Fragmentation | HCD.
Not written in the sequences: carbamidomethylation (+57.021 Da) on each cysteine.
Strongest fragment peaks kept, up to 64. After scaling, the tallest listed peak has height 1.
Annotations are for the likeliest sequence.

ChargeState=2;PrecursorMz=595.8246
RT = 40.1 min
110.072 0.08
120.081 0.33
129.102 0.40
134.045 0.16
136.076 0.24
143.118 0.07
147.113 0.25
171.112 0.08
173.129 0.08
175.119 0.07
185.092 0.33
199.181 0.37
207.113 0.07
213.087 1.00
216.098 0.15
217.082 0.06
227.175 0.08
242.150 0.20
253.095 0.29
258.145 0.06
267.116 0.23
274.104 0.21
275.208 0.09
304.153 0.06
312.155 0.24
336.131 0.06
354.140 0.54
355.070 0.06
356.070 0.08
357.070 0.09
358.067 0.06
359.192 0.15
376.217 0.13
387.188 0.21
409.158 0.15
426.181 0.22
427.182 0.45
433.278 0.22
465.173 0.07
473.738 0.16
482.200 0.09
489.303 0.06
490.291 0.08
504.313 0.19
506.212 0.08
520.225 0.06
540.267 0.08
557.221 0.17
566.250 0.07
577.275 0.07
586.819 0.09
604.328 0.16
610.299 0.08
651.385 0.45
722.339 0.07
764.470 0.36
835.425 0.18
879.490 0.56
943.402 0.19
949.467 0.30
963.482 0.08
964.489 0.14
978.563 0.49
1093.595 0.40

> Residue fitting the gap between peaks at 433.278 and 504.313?
Gap 71.035: alanine (A), residue mass 71.037.

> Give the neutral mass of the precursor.
1189.635 Da, the result of (m/z minus 1.00728) times 2.

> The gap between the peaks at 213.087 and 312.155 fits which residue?
Delta = 99.068; match: valine (V) (residue mass 99.068).

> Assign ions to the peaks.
[(213.087, "b2"), (879.490, "y8"), (978.563, "y9"), (651.385, "y6"), (427.182, "b4"), (129.102, "y1-H2O"), (1093.595, "y10"), (764.470, "y7"), (185.092, "a2"), (120.081, "Imm-F"), (147.113, "y1"), (312.155, "b3"), (433.278, "y4"), (504.313, "y5"), (275.208, "y2"), (586.819, "parent-H2O 2+"), (540.267, "b5")]

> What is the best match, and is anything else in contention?
- PDVDLFAGTKK 0.99

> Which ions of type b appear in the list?
b2, b3, b4 and b5.